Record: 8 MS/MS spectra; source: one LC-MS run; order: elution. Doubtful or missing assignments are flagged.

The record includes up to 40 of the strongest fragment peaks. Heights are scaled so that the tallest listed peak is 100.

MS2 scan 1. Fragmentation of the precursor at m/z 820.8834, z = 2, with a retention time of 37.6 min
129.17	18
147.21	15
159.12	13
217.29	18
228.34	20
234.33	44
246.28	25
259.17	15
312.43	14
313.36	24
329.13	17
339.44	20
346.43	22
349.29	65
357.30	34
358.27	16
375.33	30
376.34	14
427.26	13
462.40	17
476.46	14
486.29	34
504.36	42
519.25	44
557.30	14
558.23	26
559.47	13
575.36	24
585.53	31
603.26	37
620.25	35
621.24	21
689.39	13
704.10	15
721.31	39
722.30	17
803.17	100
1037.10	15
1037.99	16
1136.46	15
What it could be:
1. TGSEEVTSQTTGIDSK picked at isotope +1	very likely
Monoisotopic mass: 1638.7584 Da | Matched intensity: 62% | Residues the ladder does not order: T1-G2, T7-Q9
What each peak is:
129.17	18	y1-H2O
147.21	15	y1
159.12	13	b2
217.29	18	y2-NH3
228.34	20	b3-H2O
234.33	44	y2
246.28	25	b3
259.17	15	?
312.43	14	?
313.36	24	?
329.13	17	?
339.44	20	?
346.43	22	?
349.29	65	y3
357.30	34	b4-H2O
358.27	16	?
375.33	30	b4
376.34	14	?
427.26	13	?
462.40	17	y4
476.46	14	a5
486.29	34	b5-H2O
504.36	42	b5
519.25	44	y5
557.30	14	?
558.23	26	?
559.47	13	?
575.36	24	a6
585.53	31	b6-H2O
603.26	37	b6
620.25	35	y6
621.24	21	?
689.39	13	?
704.10	15	?
721.31	39	y7
722.30	17	y7 13C
803.17	100	?
1037.10	15	?
1037.99	16	?
1136.46	15	y11

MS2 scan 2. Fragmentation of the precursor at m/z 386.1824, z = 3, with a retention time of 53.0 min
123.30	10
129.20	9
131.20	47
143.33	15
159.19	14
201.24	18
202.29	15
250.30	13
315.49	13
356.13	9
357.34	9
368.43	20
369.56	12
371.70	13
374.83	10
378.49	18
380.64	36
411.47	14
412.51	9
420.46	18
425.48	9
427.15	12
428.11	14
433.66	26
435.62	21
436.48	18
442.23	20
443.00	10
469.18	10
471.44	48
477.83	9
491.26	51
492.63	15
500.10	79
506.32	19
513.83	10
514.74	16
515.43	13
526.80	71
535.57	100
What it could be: no peptide assigned

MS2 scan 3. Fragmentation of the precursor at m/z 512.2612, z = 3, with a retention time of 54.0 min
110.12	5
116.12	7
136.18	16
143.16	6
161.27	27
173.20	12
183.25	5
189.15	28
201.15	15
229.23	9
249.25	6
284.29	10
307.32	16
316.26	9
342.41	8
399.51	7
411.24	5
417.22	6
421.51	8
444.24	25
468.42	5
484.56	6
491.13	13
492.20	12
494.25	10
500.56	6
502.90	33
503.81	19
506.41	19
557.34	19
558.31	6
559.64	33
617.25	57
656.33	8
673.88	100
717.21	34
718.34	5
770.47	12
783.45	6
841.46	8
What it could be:
1. TSLDLYANVIHC[Carbamidomethyl]K picked at isotope +1	toss-up
What each peak is:
110.12	5	immonium H
116.12	7	?
136.18	16	immonium Y
143.16	6	?
161.27	27	?
173.20	12	?
183.25	5	?
189.15	28	b2
201.15	15	?
229.23	9	?
249.25	6	?
284.29	10	b3-H2O
307.32	16	y2
316.26	9	?
342.41	8	?
399.51	7	?
411.24	5	?
417.22	6	b4
421.51	8	y7++
444.24	25	y3
468.42	5	?
484.56	6	?
491.13	13	?
492.20	12	?
494.25	10	?
500.56	6	?
502.90	33	y8++
503.81	19	?
506.41	19	?
557.34	19	y4
558.31	6	y4 13C
559.64	33	y9++
617.25	57	y10++
656.33	8	y5
673.88	100	?
717.21	34	y12++
718.34	5	?
770.47	12	y6
783.45	6	?
841.46	8	y7

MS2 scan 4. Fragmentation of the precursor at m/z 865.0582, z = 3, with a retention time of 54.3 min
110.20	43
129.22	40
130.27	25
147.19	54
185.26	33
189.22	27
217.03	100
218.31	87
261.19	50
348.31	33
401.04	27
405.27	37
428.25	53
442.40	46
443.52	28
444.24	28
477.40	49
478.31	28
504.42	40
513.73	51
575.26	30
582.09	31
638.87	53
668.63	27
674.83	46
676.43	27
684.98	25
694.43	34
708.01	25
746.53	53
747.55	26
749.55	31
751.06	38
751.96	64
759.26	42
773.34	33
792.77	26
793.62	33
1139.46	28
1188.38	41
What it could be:
1. SEMEMAHLYSLC[Carbamidomethyl]DAAHAQTEVAK picked at isotope +1	likely
2. SEMEMAHLYSLC[Carbamidomethyl]DAAHAQ[Deamidated]TEVAK	long shot
What each peak is, assuming the first:
110.20	43	immonium H
129.22	40	y1-H2O
130.27	25	?
147.19	54	y1
185.26	33	?
189.22	27	a2
217.03	100	b2
218.31	87	y2
261.19	50	?
348.31	33	b3
401.04	27	?
405.27	37	?
428.25	53	?
442.40	46	y8++
443.52	28	?
444.24	28	?
477.40	49	b4
478.31	28	?
504.42	40	?
513.73	51	?
575.26	30	?
582.09	31	?
638.87	53	y17+++
668.63	27	?
674.83	46	?
676.43	27	?
684.98	25	?
694.43	34	?
708.01	25	?
746.53	53	y7
747.55	26	y7 13C
749.55	31	?
751.06	38	y14++
751.96	64	?
759.26	42	?
773.34	33	?
792.77	26	b21+++ or y21+++
793.62	33	?
1139.46	28	?
1188.38	41	b21++

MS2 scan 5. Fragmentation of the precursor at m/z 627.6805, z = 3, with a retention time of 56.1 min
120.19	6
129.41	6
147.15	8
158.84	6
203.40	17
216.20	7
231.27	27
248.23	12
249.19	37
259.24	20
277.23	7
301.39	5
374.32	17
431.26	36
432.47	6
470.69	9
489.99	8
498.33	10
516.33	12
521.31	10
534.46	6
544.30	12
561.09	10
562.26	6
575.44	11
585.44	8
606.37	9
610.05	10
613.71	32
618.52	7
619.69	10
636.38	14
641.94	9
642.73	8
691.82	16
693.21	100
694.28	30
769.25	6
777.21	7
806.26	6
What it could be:
1. SAGIK[Carbamyl]VIMVTGDHPITAK	long shot
What each peak is:
120.19	6	?
129.41	6	?
147.15	8	y1
158.84	6	?
203.40	17	?
216.20	7	b3
231.27	27	?
248.23	12	?
249.19	37	?
259.24	20	?
277.23	7	?
301.39	5	?
374.32	17	?
431.26	36	?
432.47	6	?
470.69	9	y9++
489.99	8	?
498.33	10	?
516.33	12	?
521.31	10	?
534.46	6	?
544.30	12	?
561.09	10	?
562.26	6	?
575.44	11	?
585.44	8	y11++
606.37	9	?
610.05	10	?
613.71	32	?
618.52	7	?
619.69	10	?
636.38	14	?
641.94	9	y12++
642.73	8	?
691.82	16	y13++
693.21	100	?
694.28	30	?
769.25	6	?
777.21	7	y14++
806.26	6	?

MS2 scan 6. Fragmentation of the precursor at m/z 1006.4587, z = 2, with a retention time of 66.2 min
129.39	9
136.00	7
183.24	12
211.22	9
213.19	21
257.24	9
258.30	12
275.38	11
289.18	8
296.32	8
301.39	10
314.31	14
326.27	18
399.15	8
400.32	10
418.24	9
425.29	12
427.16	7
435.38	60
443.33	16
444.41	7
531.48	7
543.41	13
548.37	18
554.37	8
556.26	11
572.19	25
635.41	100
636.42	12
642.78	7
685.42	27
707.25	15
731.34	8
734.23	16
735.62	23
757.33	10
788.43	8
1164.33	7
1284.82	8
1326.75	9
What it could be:
1. IPDTEEYQDWVSLC[Carbamidomethyl]QK picked at isotope +1	very likely
Monoisotopic mass: 2009.9041 Da | Matched intensity: 56% | Residues the ladder does not order: I1-P2, Y7-V11, Q15-K16
What each peak is:
129.39	9	?
136.00	7	immonium Y
183.24	12	a2
211.22	9	b2
213.19	21	?
257.24	9	y2-H2O
258.30	12	y2-NH3
275.38	11	y2
289.18	8	?
296.32	8	?
301.39	10	?
314.31	14	?
326.27	18	b3
399.15	8	?
400.32	10	?
418.24	9	y3-NH3
425.29	12	?
427.16	7	b4
435.38	60	y3
443.33	16	?
444.41	7	?
531.48	7	y4-NH3
543.41	13	?
548.37	18	y4
554.37	8	?
556.26	11	b5
572.19	25	?
635.41	100	y5
636.42	12	y5 13C
642.78	7	?
685.42	27	b6
707.25	15	?
731.34	8	?
734.23	16	?
735.62	23	?
757.33	10	?
788.43	8	?
1164.33	7	?
1284.82	8	?
1326.75	9	y10

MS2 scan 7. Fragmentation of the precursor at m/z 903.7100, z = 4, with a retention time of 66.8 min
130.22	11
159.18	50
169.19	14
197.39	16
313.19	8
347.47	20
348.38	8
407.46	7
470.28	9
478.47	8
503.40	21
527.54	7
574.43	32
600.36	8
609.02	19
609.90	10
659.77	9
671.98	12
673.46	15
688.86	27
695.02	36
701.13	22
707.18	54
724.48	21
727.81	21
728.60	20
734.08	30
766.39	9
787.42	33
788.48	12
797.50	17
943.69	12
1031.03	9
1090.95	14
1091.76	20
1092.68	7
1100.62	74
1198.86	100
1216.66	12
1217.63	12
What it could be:
1. LGVHALSC[Carbamidomethyl]HGWVLGEHGDSSVPVWSGVNVAGVSLK picked at isotope +1	toss-up
What each peak is:
130.22	11	y1-NH3
159.18	50	immonium W
169.19	14	?
197.39	16	?
313.19	8	?
347.47	20	y3
348.38	8	?
407.46	7	b4
470.28	9	?
478.47	8	b5
503.40	21	y5
527.54	7	?
574.43	32	y6
600.36	8	?
609.02	19	y12++
609.90	10	?
659.77	9	b12++ or y20-H2O+++
671.98	12	b19+++
673.46	15	y7
688.86	27	?
695.02	36	?
701.13	22	?
707.18	54	y14++
724.48	21	?
727.81	21	y22+++ or b21-H2O+++
728.60	20	?
734.08	30	b21+++
766.39	9	b22+++
787.42	33	y8
788.48	12	y8 13C
797.50	17	?
943.69	12	y10
1031.03	9	?
1090.95	14	y22++ or b21-H2O++
1091.76	20	?
1092.68	7	?
1100.62	74	?
1198.86	100	?
1216.66	12	y12
1217.63	12	y12 13C

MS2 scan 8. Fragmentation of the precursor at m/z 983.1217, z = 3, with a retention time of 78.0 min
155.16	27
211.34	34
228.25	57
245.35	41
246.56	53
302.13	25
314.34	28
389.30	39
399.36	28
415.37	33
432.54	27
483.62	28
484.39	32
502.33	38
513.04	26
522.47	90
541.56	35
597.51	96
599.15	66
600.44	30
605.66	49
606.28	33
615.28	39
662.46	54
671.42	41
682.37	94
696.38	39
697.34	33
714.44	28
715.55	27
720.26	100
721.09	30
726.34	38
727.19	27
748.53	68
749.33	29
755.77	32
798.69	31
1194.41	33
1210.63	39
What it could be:
1. ARPPGQEMVDELQGPFSYDFSYWAR picked at isotope +1	very likely
Monoisotopic mass: 2945.3443 Da | Matched intensity: 27% | Residues the ladder does not order: A1-R2, P3-V9, G14-P15, F16-F20, S21-R25
What each peak is:
155.16	27	?
211.34	34	?
228.25	57	b2
245.35	41	?
246.56	53	?
302.13	25	?
314.34	28	?
389.30	39	?
399.36	28	?
415.37	33	?
432.54	27	?
483.62	28	b9++
484.39	32	?
502.33	38	?
513.04	26	?
522.47	90	?
541.56	35	b10++
597.51	96	?
599.15	66	?
600.44	30	?
605.66	49	?
606.28	33	?
615.28	39	?
662.46	54	b12++
671.42	41	y10++
682.37	94	y5
696.38	39	?
697.34	33	?
714.44	28	?
715.55	27	?
720.26	100	?
721.09	30	?
726.34	38	b13++
727.19	27	?
748.53	68	y12++
749.33	29	?
755.77	32	?
798.69	31	?
1194.41	33	?
1210.63	39	b11

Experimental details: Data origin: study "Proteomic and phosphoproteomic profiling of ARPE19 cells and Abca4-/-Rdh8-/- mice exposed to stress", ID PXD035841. The study's record names Homo sapiens and Mus musculus. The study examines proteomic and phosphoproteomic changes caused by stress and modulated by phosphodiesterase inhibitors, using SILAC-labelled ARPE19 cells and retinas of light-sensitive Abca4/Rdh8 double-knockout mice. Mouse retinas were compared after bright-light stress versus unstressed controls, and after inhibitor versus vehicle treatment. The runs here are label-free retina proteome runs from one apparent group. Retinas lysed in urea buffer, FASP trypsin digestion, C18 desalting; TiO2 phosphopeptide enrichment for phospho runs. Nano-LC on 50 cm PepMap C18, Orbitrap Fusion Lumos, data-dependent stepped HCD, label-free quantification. Recorded for this sample: genotype: Abca4-/-Rdh8-/- double knockout; material: retina. The digest was prepared with trypsin. Fragmentation by HCD; spectra measured on Orbitrap Fusion Lumos. Fragments were measured at unit resolution, so match them within 0.5 m/z.